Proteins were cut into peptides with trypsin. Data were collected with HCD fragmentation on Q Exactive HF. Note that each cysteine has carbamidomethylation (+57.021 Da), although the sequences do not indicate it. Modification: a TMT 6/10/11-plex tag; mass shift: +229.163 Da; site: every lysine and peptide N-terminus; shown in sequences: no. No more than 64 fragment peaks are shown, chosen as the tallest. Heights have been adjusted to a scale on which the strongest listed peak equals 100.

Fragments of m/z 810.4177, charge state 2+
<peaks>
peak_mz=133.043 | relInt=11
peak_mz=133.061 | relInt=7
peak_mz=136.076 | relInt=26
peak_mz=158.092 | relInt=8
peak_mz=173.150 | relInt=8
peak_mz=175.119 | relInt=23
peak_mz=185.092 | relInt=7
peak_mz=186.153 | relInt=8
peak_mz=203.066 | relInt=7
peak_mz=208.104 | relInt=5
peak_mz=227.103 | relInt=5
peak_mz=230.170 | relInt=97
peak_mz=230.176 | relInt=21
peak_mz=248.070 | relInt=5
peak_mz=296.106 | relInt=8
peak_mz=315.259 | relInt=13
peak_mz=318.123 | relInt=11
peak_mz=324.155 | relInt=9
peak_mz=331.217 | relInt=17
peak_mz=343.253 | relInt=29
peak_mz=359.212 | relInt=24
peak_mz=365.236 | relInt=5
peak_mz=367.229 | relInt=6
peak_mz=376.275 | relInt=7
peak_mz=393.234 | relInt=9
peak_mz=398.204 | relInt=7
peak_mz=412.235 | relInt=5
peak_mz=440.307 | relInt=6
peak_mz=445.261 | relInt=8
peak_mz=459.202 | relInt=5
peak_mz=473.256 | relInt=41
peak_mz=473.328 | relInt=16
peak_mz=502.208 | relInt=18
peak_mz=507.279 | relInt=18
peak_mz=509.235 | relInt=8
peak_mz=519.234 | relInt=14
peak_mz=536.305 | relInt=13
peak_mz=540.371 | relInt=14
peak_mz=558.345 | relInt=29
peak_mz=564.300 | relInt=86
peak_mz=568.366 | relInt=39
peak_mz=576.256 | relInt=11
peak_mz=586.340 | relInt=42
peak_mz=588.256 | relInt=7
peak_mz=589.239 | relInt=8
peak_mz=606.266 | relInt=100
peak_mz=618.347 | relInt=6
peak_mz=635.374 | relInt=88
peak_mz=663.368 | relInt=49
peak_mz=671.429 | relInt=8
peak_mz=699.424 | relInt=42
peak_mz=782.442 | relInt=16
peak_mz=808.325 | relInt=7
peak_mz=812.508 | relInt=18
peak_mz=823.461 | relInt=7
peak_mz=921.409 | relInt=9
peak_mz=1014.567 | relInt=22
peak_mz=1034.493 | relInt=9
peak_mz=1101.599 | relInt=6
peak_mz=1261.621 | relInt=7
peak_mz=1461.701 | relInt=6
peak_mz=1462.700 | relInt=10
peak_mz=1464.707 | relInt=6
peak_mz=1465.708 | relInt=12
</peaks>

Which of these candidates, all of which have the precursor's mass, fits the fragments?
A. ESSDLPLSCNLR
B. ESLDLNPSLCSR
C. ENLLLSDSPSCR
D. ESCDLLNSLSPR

Option C: ENLLLSDSPSCR. Matched b and y fragment ions: 3 for A, 3 for B, 14 for C and 5 for D.

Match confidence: almost certain, 99%
Peak labels: [(175.119, "y1"), (519.234, "y4"), (606.266, "y5"), (808.325, "y7"), (921.409, "y8"), (1034.493, "y9"), (1261.621, "y11"), (359.212, "b1"), (473.256, "b2"), (586.340, "b3"), (699.424, "b4"), (812.508, "b5"), (1014.567, "b7"), (1101.599, "b8"), (158.092, "y1-NH3"), (318.123, "y2-NH3"), (502.208, "y4-NH3"), (588.256, "y5-H2O"), (589.239, "y5-NH3"), (509.235, "y9-NH3^2"), (331.217, "a1"), (445.261, "a2"), (558.345, "a3"), (671.429, "a4"), (133.043, "immonium C(cam)"), (230.170, "intact tag")]